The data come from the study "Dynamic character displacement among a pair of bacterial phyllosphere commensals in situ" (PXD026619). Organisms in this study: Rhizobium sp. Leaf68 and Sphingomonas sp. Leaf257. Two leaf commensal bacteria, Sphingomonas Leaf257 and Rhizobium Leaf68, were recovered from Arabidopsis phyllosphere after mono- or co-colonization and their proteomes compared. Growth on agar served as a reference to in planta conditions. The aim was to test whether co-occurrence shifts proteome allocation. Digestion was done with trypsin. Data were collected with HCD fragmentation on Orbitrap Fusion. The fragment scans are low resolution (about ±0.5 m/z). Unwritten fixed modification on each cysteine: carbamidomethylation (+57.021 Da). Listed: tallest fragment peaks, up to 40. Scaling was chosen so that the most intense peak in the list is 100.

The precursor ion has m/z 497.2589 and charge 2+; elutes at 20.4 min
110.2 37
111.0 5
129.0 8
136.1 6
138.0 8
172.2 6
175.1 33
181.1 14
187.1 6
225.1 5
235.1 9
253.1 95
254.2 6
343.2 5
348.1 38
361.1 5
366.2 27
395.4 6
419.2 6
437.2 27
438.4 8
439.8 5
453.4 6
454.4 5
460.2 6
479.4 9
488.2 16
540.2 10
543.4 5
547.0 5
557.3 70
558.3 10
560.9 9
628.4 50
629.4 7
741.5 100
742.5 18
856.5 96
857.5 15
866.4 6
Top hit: HDLAPVADR, very strong, 99%
Chemical formula: C42H68N14O14
Share of listed intensity explained: 80%
Bonds covered: 7 of 8
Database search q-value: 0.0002
Order not fixed by the main ion series: A7-D8
Annotated peaks: 175.1 y1 | 225.1 a2 | 235.1 b2-H2O | 253.1 b2 | 343.2 y3-H2O | 348.1 b3-H2O | 361.1 y3 | 366.2 b3 | 419.2 b4-H2O | 437.2 b4 | 438.4 b4 iso1 | 460.2 y4 | 488.2 parent-H2O^2 | 557.3 y5 | 558.3 y5 iso1 | 628.4 y6 | 629.4 y6 iso1 | 741.5 y7 | 742.5 y7 iso1 | 856.5 y8 | 857.5 y8 iso1